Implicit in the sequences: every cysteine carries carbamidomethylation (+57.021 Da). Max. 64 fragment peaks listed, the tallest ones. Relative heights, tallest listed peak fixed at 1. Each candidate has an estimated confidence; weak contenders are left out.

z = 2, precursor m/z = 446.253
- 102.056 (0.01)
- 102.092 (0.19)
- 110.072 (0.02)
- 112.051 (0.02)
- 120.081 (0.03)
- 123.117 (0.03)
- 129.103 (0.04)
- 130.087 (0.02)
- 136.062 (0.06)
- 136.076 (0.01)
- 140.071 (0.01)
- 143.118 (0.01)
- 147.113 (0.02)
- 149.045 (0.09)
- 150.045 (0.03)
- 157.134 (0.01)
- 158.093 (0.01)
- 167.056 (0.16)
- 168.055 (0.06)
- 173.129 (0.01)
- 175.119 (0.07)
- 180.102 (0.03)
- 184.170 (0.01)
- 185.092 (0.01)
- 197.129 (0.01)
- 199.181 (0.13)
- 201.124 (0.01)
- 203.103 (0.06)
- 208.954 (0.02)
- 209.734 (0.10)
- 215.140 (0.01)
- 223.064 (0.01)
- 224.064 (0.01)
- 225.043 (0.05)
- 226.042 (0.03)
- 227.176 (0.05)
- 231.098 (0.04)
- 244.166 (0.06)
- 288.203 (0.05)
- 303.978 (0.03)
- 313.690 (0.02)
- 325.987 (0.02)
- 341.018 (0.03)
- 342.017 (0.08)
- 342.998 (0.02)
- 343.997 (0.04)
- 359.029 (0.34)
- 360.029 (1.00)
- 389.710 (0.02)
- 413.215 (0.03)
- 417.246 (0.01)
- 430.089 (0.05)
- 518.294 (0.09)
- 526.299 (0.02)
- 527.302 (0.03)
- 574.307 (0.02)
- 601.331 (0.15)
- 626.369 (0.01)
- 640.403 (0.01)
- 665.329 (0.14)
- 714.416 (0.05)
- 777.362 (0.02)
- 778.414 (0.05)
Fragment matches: [(102.056, "immonium E"), (158.093, "y1-NH3"), (175.119, "y1"), (199.181, "a2"), (227.176, "b2"), (288.203, "y2"), (389.710, "y6++"), (417.246, "y3"), (518.294, "y4"), (601.331, "y5-CH4SO"), (665.329, "y5"), (714.416, "y6-CH4SO"), (778.414, "y6")]
Assignment: ILM[Oxidation]TELR, probability 99%
PTMs: oxidation on M3 | Elemental formula: C38H70N10O12S | Monoisotopic mass: 890.4895 Da | Share of listed intensity explained: 22% | Source protein: DmX-like protein 2 (Dmxl2, Q8BPN8) | Protein's organism: Mus musculus | Order taken from the database: none

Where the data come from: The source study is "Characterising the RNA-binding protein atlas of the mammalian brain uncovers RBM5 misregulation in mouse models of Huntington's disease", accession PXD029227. Organism(s): Mus musculus. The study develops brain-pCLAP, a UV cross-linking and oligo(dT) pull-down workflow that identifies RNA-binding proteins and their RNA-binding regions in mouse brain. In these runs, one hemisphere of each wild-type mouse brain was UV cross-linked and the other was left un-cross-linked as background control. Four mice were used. Sample details: material: brain hemisphere dissociated cells; genotype: wild type (R6/2 littermate); treatment: UV cross-linked (254 nm); extract: oligo(dT) pull-down of RNA-bound peptides; method: Q Exactive HF, C18 nanoLC, DDA. The protein sample was treated with trypsin for digestion. Acquired with HCD fragmentation.